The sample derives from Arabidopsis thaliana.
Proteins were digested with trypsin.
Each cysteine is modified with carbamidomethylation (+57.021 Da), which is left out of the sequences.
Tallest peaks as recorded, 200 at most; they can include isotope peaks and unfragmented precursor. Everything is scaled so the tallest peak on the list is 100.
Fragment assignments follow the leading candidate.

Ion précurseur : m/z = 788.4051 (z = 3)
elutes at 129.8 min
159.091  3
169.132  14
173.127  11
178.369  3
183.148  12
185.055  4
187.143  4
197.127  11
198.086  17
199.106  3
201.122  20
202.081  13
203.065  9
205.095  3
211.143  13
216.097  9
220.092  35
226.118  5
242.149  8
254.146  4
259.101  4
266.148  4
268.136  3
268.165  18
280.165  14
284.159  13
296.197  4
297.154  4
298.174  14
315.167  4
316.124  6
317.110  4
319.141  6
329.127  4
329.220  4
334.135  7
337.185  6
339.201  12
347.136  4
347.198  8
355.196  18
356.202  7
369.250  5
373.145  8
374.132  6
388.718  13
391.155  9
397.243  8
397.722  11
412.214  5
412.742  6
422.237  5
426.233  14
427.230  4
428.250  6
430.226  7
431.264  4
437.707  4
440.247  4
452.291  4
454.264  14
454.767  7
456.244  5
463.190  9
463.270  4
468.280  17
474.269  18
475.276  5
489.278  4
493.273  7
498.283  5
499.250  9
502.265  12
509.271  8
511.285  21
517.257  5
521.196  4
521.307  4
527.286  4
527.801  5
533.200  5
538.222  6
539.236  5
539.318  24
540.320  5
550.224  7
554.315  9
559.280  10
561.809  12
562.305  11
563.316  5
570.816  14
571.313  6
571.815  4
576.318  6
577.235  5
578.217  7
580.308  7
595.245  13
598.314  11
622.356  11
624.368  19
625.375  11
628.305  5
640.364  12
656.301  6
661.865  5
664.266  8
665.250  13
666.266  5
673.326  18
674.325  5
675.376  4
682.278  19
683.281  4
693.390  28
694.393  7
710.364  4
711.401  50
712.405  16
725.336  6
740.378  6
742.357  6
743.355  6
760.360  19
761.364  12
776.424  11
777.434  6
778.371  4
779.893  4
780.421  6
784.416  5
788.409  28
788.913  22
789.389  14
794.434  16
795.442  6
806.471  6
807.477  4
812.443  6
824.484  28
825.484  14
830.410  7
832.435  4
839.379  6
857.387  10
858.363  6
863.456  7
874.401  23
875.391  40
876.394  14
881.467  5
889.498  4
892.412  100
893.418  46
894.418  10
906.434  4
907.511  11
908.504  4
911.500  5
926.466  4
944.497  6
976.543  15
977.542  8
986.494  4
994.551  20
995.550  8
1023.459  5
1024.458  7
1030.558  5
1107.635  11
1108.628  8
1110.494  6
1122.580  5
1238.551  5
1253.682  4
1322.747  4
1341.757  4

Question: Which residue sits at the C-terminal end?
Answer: The residue is asparagine (N).

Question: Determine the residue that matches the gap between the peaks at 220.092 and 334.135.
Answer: The distance between the peaks is 114.043, which fits the residue mass of asparagine (N), 114.043.

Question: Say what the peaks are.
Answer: 220.092 is y2 | 334.135 is y3 | 391.155 is y4 | 538.222 is y5 | 595.245 is y6 | 682.278 is y7 | 892.412 is y9 | 1023.459 is y10 | 1110.494 is y11 | 1238.551 is y12 | 201.122 is b2 | 298.174 is b3 | 397.243 is b4 | 468.280 is b5 | 539.318 is b6 | 640.364 is b7 | 711.401 is b8 | 824.484 is b9 | 202.081 is y2-H2O | 203.065 is y2-NH3 | 316.124 is y3-H2O | 317.110 is y3-NH3 | 373.145 is y4-H2O | 374.132 is y4-NH3 | 521.196 is y5-NH3 | 577.235 is y6-H2O | 578.217 is y6-NH3 | 664.266 is y7-H2O | 665.250 is y7-NH3 | 874.401 is y9-H2O | 875.391 is y9-NH3 | 280.165 is b3-H2O | 521.307 is b6-H2O | 622.356 is b7-H2O | 693.390 is b8-H2O | 806.471 is b9-H2O | 994.551 is b11-H2O | 1107.635 is b12-H2O | 173.127 is a2 | 369.250 is a4 | 169.132 is int. PV-CO | 183.148 is int. PL-CO | 197.127 is int. PV | 198.086 is int. QS-H2O | 205.095 is int. GF | 211.143 is int. PL | 216.097 is int. QS | 242.149 is int. IQ | 259.101 is int. GNS | 266.148 is int. SPV-H2O | 268.165 is int. PVA | 284.159 is int. SPV | 315.167 is int. AATA | 319.141 is int. FGN | 329.127 is int. QSM-H2O | 339.201 is int. PVAA | 347.136 is int. QSM | 355.196 is int. SPVA | 430.226 is int. STIQ | 440.247 is int. PVAAT | 502.265 is int. PLSGF | 511.285 is int. PVAATA | 356.202 is int. SPVA 13C | 540.320 is b6 13C | 683.281 is y7 13C | 694.393 is b8-H2O 13C | 712.405 is b8 13C | 807.477 is b9-H2O 13C | 825.484 is b9 13C | 876.394 is y9-NH3 13C | 893.418 is y9 13C | 894.418 is y9 13C2 | 995.550 is b11-H2O 13C

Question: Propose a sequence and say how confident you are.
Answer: ISPVAATAISTIQSMPLSGFGNSN [0.99]

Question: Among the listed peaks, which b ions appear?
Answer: b2, b3, b4, b5, b6, b7, b8 and b9.